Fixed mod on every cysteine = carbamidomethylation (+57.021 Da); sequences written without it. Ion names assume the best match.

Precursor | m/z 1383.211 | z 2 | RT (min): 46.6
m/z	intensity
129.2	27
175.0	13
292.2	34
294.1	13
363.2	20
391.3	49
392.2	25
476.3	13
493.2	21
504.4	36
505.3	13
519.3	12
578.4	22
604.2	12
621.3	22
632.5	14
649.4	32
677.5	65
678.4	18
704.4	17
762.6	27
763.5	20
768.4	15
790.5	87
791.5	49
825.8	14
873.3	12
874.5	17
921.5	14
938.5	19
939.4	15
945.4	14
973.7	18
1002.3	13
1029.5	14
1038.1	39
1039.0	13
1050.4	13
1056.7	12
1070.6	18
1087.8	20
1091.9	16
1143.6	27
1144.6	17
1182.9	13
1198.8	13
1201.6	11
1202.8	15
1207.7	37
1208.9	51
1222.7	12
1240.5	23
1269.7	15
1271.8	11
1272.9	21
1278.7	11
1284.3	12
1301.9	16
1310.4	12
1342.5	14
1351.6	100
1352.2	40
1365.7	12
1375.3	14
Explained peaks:
392.2: y4
493.2: y5
621.3: y6
768.4: y7
938.5: y9
1207.7: y12
1278.7: y13
1365.7: y14
578.4: b6
677.5: b7
790.5: b8
1087.8: b11
1271.8: b13
1310.4: b27^2
129.2: y1-H2O
476.3: y5-NH3
921.5: y9-NH3
1070.6: b11-NH3
649.4: a7
762.6: a8
1182.9: b12-H2O or y24-H2O^2
678.4: b7 M+1
791.5: b8 M+1
Possible sequences:
1. TGKPGHVLPAEIAESAPTAGLM(+15.99)QTSSAK 99%
Mods: oxidation on M22
Theoretical neutral mass: 2764.4065 Da
Bond coverage: 14 of 27
Protein match: DUF3052 domain-containing protein (MSMEI_4221, I7G4W9)
Position in protein: 97-124
Observed mass: 2764.407 Da
Order not fixed by the main ion series: T1-H6, P9-E11, I12-A13, P17-A19, G20-L21, S25-A27

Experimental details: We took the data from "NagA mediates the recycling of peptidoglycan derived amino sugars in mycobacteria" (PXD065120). The material is from Mycolicibacterium smegmatis. Sample details: material: whole cells; medium: Middlebrook 7H9; time: mid-exponential phase (OD600 0.8); genotype: wild type. Digest: trypsin. Mass spectrometer used: Orbitrap Fusion. Low-resolution MS/MS; allow 0.5 m/z on fragment masses.